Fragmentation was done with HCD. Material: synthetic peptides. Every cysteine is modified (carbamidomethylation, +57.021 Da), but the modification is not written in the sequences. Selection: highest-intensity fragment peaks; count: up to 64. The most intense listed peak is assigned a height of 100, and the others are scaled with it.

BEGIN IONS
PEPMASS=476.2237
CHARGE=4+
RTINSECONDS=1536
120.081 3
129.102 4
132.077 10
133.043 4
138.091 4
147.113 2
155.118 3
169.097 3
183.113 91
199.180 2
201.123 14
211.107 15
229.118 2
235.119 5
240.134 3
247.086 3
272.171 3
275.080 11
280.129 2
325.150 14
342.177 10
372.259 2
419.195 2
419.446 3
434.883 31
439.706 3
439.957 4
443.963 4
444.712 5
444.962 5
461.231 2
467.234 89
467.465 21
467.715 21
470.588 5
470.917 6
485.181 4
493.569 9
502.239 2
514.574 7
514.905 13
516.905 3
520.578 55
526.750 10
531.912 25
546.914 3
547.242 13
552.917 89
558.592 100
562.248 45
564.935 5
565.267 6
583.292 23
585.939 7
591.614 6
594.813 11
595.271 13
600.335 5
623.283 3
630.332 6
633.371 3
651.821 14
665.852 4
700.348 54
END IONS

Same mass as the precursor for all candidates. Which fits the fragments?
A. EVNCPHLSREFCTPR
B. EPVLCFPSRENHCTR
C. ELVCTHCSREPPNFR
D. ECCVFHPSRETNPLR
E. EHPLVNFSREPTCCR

Choose A, EVNCPHLSREFCTPR.

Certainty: 99%
Assigned peaks: 120.081 (imm F) | 133.043 (imm C(cam)) | 201.123 (a(2)) | 211.107 (b(2)-H2O) | 229.118 (b(2)) | 235.119 (internal PH) | 247.086 (internal NC-CO) | 272.171 (y(2)) | 275.080 (internal NC) | 325.150 (b(3)-H2O) | 419.195 (y(13)⁴⁺) | 419.446 (y(13)⁴⁺ iso1) | 434.883 (y(10)³⁺) | 443.963 (y(14)⁴⁺) | 467.234 (y(11)³⁺) | 485.181 (b(4)-H2O) | 520.578 (y(12)³⁺) | 526.750 (y(8)²⁺) | 558.592 (y(13)³⁺) | 583.292 (y(9)²⁺) | 591.614 (y(14)³⁺) | 651.821 (y(10)²⁺) | 700.348 (y(11)²⁺)